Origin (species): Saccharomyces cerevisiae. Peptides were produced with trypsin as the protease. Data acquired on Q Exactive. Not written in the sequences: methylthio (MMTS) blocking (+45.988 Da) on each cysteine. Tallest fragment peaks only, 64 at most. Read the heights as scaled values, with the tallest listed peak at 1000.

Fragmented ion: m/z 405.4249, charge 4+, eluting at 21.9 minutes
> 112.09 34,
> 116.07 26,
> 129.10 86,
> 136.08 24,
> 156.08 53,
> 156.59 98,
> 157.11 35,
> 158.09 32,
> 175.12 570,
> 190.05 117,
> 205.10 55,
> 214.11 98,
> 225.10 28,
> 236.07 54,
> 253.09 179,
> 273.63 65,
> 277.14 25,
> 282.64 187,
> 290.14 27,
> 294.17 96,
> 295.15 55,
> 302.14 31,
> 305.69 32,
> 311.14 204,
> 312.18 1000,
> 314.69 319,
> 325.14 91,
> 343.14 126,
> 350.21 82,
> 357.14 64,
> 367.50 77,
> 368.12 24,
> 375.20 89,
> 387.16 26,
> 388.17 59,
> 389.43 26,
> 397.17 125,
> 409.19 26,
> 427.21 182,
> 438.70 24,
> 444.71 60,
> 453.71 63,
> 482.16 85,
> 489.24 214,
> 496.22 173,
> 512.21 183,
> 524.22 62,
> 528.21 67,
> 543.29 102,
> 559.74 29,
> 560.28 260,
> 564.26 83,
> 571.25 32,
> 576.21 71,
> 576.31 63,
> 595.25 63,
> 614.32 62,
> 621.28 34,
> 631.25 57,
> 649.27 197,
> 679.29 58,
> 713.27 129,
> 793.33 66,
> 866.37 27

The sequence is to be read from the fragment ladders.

The 4+ precursor at m/z 405.4249 corresponds to a neutral mass of 1617.670 Da.

Take water plus a proton (19.018) as the start and read the y series from the C-terminus:
y1 175.12: +156.10 = R
y2 312.18: +137.06 = H
y3 427.21: +115.03 = D
y4 564.26: +137.05 = H
y5 679.29: +115.03 = D
y6 793.33: +114.04 = N
Whole peptide (MH+) minus the last y ion: 825.35 = a gap (residues unknown)

b fragments, read from the N-terminus, starting with one proton (1.007):
b1 190.05: +189.04 = M(+15.99) with the terminal +42.01
b 576.21: +386.16 = a gap (residues unknown)
b 713.27: +137.06 = H

Given the precursor mass, the b ion at 713.27 and the y ion at 793.33 break bonds that are 113.09 apart: L/I

Sequence with mass gaps: [+42.0106]-M[+15.9949][386.16]HLNDHDHR. Mass does not tell L from I, so L stands for either.

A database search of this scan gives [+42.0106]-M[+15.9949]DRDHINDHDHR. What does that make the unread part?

DRD accounts for the 386.16 gap (calc. 386.155).
Its calculated mass is 1617.670 Da, and the precursor gives 1617.670.

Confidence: very strong, 99%
Interpreted peaks:
ion	m/z
imm(R-NH3)	112.09
y2++	156.59
y1-H2O+	157.11
y1-NH3+	158.09
y1+	175.12
b1+	190.05
y3-H2O++	205.10
y3++	214.11
int(DH-CO)	225.10
int(DH)	253.09
y4-H2O++	273.63
y4++	282.64
y2-H2O+	294.17
y2-NH3+	295.15
y2+	312.18
b5++	357.14
int(DHD)	368.12
int(DRD)	387.16
y6-H2O++	388.17
prec-CH4SO++++	389.43
y6++	397.17
y3-H2O+	409.19
y3+	427.21
y7-H2O++	444.71
y7++	453.71
int(NDHD)	482.16
b4-CH4SO+	512.21
int(DRDH)	524.22
b8++	528.21
y4+	564.26
y9-NH3++	571.25
b4+	576.21
b5-CH4SO+	649.27
y5+	679.29
b5+	713.27
y6+	793.33